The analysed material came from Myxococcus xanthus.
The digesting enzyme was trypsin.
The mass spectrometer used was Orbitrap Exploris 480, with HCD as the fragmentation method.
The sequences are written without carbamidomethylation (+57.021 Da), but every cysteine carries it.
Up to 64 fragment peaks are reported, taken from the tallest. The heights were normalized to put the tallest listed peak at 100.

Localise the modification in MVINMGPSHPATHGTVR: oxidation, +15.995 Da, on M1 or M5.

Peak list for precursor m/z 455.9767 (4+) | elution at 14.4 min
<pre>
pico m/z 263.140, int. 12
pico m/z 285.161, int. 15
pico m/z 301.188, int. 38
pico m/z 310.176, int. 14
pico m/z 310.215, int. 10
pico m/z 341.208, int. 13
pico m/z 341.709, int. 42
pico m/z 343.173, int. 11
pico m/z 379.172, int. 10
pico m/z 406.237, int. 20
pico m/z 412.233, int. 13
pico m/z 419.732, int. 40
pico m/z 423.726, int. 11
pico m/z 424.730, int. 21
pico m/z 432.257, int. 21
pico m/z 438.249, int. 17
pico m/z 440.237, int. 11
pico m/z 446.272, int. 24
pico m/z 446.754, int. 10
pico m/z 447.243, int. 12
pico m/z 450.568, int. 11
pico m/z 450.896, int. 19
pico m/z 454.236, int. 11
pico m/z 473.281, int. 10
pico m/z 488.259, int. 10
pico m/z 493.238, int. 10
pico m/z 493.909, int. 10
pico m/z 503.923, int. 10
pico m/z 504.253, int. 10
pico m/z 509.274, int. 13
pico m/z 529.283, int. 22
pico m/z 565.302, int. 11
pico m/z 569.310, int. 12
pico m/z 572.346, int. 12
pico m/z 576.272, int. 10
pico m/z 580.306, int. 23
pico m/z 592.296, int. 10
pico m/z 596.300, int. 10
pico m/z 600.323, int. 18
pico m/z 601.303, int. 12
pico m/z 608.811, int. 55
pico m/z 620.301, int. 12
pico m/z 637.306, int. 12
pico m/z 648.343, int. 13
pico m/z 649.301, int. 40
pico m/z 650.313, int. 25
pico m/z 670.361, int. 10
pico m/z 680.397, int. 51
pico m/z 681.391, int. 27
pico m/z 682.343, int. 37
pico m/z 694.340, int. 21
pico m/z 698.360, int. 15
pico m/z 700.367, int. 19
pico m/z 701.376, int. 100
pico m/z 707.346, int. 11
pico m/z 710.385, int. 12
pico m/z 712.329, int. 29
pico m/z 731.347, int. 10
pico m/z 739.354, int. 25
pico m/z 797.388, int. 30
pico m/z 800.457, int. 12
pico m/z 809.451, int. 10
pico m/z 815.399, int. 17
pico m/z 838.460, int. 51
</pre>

On the basis of y14^3+ at 493.238, y13^2+ at 682.343 and y14^2+ at 739.354, the site that fits is M5, not M1. Answer: M5 (MVINM(ox)GPSHPATHGTVR).

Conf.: 0.95
Ions assigned: y5^2+ 285.161, GPSH internal 379.172, y8^2+ 419.732, y4 432.257, b4-18 440.237, y9^2+ 488.259, y14^3+ 493.238, y5 569.310, b11^2+ 576.272, y11^2+ 580.306, y12^2+ 608.811, y6 670.361, y13^2+ 682.343, y14^2+ 739.354, y8 838.460